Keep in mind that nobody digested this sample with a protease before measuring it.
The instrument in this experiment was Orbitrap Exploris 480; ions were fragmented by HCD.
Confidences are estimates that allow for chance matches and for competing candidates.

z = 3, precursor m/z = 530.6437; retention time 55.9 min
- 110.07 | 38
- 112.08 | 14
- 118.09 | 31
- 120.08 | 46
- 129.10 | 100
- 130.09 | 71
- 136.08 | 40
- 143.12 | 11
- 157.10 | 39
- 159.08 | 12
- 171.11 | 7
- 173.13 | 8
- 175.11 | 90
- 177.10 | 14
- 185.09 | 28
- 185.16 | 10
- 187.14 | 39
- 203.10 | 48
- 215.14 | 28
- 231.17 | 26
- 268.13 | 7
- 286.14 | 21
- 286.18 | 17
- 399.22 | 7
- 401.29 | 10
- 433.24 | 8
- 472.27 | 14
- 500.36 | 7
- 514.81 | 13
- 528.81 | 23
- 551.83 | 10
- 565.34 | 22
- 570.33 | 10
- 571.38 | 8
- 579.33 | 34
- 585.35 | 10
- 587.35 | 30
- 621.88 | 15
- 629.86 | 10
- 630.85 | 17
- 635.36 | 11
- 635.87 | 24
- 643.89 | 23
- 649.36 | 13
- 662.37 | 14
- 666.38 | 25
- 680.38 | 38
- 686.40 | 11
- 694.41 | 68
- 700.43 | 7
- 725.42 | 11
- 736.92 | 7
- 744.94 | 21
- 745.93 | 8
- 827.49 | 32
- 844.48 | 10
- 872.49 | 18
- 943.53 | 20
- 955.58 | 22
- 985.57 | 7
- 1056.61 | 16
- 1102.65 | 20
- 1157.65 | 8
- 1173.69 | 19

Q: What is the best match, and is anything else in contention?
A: TTTLAFKFRHGVIV - confident, 99%

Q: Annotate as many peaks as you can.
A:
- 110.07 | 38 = imm(H)
- 112.08 | 14 = unknown
- 118.09 | 31 = y1
- 120.08 | 46 = imm(F)
- 129.10 | 100 = internal-GV-CO
- 130.09 | 71 = unknown
- 136.08 | 40 = unknown
- 143.12 | 11 = unknown
- 157.10 | 39 = internal-GV
- 159.08 | 12 = unknown
- 171.11 | 7 = unknown
- 173.13 | 8 = unknown
- 175.11 | 90 = a2
- 177.10 | 14 = unknown
- 185.09 | 28 = b2-H2O
- 185.16 | 10 = unknown
- 187.14 | 39 = internal-TL-CO
- 203.10 | 48 = b2
- 215.14 | 28 = internal-TL
- 231.17 | 26 = y2
- 268.13 | 7 = unknown
- 286.14 | 21 = b3-H2O
- 286.18 | 17 = internal-TLA
- 399.22 | 7 = b4-H2O
- 401.29 | 10 = unknown
- 433.24 | 8 = internal-TLAF
- 472.27 | 14 = unknown
- 500.36 | 7 = unknown
- 514.81 | 13 = unknown
- 528.81 | 23 = unknown
- 551.83 | 10 = y9++
- 565.34 | 22 = unknown
- 570.33 | 10 = unknown
- 571.38 | 8 = unknown
- 579.33 | 34 = unknown
- 585.35 | 10 = unknown
- 587.35 | 30 = y10++
- 621.88 | 15 = unknown
- 629.86 | 10 = unknown
- 630.85 | 17 = b11++
- 635.36 | 11 = unknown
- 635.87 | 24 = unknown
- 643.89 | 23 = y11++
- 649.36 | 13 = unknown
- 662.37 | 14 = unknown
- 666.38 | 25 = unknown
- 680.38 | 38 = b12++
- 686.40 | 11 = unknown
- 694.41 | 68 = y12++
- 700.43 | 7 = unknown
- 725.42 | 11 = unknown
- 736.92 | 7 = b13++
- 744.94 | 21 = y13++
- 745.93 | 8 = unknown
- 827.49 | 32 = y7
- 844.48 | 10 = unknown
- 872.49 | 18 = unknown
- 943.53 | 20 = unknown
- 955.58 | 22 = y8
- 985.57 | 7 = unknown
- 1056.61 | 16 = unknown
- 1102.65 | 20 = y9
- 1157.65 | 8 = unknown
- 1173.69 | 19 = y10

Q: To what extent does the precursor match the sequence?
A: m/z (calc) = 530.6436; error = +0.2 ppm.

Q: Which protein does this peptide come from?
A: Proteasome subunit beta type-5 (PSMB5, P28074, Homo sapiens), residues 60 to 73.

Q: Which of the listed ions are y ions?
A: y1, y2, y7, y8, y9, y10, y11, y12 and y13.